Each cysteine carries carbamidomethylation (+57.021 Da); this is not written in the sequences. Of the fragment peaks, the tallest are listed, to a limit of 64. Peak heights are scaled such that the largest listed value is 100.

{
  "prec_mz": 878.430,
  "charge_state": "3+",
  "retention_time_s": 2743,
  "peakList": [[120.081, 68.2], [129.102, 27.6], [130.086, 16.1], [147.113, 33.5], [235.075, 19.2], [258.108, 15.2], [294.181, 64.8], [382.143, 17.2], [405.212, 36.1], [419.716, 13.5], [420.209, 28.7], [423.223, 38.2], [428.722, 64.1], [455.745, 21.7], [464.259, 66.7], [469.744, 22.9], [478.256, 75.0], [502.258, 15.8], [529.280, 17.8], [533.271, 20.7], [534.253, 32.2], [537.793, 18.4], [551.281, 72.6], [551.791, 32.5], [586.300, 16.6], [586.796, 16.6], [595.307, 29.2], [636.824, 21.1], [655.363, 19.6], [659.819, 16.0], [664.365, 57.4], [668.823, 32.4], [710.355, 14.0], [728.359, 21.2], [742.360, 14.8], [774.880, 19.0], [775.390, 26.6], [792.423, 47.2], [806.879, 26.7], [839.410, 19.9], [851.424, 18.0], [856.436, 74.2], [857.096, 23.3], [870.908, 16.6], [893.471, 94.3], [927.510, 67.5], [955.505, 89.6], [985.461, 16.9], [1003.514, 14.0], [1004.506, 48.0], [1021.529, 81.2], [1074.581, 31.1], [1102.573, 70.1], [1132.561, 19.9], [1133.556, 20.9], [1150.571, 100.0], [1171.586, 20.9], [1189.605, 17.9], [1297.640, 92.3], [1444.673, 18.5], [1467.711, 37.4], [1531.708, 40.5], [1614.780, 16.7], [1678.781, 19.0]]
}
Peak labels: y1 +K (147.113); y2 +F (294.181); y3 +E (423.223); y4 +Q (551.281); y5 +I (664.365); y6 +Q (792.423); y7 +T (893.471); y8 +Q (1021.529); y9 +E (1150.571); y10 +F (1297.640); y11 +M[Oxidation] (1444.673); y12 +S (1531.708); y13 +F (1678.781); b7 (655.363); b9 +SN (856.436); b9 2+ (428.722); b10 +V (955.505); b10 2+ (478.256); b11 +F (1102.573); b11 2+ (551.791); b12 +S (1189.605); b12 2+ (595.307); b13 2+ +M[Oxidation] (668.823); b14 2+ +F (742.360); b15 2+ +E (806.879); b16 2+ +Q (870.908); b18 2+ +TQ (985.461); y1-H2O (129.102); y1-NH3 (130.086); y3-H2O (405.212); y4-H2O (533.271); y4-NH3 (534.253); y6-NH3 (775.390); y8-H2O (1003.514); y8-NH3 (1004.506); y8-H2O 2+ (502.258); y9-H2O (1132.561); y9-NH3 (1133.556); y12-CH4SO (1467.711); y13-CH4SO (1614.780); b9-NH3 (839.410); b9-H2O 2+ (419.716); b9-NH3 2+ (420.209); b10-NH3 2+ (469.744); b12-H2O (1171.586); b12-H2O 2+ (586.300); b12-NH3 2+ (586.796); b13-H2O 2+ (659.819); a10 (927.510); a11 (1074.581); precursor-CH4SO 3+ (857.096); internal SM[Oxidation] (235.075); internal EQ (258.108); internal FSM[Oxidation] (382.143); F immonium (120.081)
Rank 1: KRAGGANSNVFSM[Oxidation]FEQTQIQEFK
Estimated probability: 99%
PTMs: oxidation on M13
Backbone bonds with an ion: 15 of 22
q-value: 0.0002
Protein: Myosin regulatory light chain 2, ventricular/cardiac muscle isoform (MYL2, P10916)
Measured neutral mass: 2632.268 Da
Order not fixed by the main ion series: K1-N7, S8-N9

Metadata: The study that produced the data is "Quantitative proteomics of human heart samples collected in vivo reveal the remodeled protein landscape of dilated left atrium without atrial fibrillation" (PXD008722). Derived from Homo sapiens. Recorded for this sample: material: right atrium biopsy; clinical group: mitral valve regurgitation; fraction: 1. Digest: trypsin. The peptide ions were fragmented by HCD; the mass spectrometer was Q Exactive.